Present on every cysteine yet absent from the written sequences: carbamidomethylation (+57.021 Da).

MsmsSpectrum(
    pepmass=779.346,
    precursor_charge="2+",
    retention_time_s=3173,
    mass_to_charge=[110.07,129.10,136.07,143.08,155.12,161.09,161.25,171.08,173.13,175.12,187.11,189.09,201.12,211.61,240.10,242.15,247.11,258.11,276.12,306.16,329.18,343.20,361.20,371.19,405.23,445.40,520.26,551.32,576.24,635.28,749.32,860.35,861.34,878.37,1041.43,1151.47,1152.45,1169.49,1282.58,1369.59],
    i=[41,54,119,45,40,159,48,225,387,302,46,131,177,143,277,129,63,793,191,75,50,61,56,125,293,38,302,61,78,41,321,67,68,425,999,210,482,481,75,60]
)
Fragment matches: 175.12 y1+ +R, 306.16 y2+ +M, 405.23 y3+ +V, 520.26 y4+ +D, 635.28 y5+ +D, 749.32 y6+ +N, 878.37 y7+ +E, 1041.43 y8+ +Y, 1169.49 y9+ +Q, 1282.58 y10+ +I, 1369.59 y11+ +S, 189.09 b2+ +TS, 276.12 b3+ +S, 860.35 y7-H2O+, 861.34 y7-NH3+, 1151.47 y9-H2O+, 1152.45 y9-NH3+, 576.24 y9-H2O++, 171.08 b2-H2O+, 258.11 b3-H2O+, 371.19 b4-H2O+, 161.09 a2+, 173.13 internal-SI-CO, 201.12 internal-SI, 242.15 internal-IQ, 329.18 internal-SIQ, 136.07 Imm-Y
Peptide: TSSIQYENDDVMR [firm, 99%]
Mods: none | Chemical formula: C63H100N18O26S | Theoretical neutral mass: 1556.6777 Da | Bonds covered: 11 of 12 | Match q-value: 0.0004 | Measured neutral mass: 1556.677 Da

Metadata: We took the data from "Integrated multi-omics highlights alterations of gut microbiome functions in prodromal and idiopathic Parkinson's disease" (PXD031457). Conditions of this sample: organism: human gut metagenome; material: feces. Digested with trypsin. MS/MS acquired on Q Exactive HF.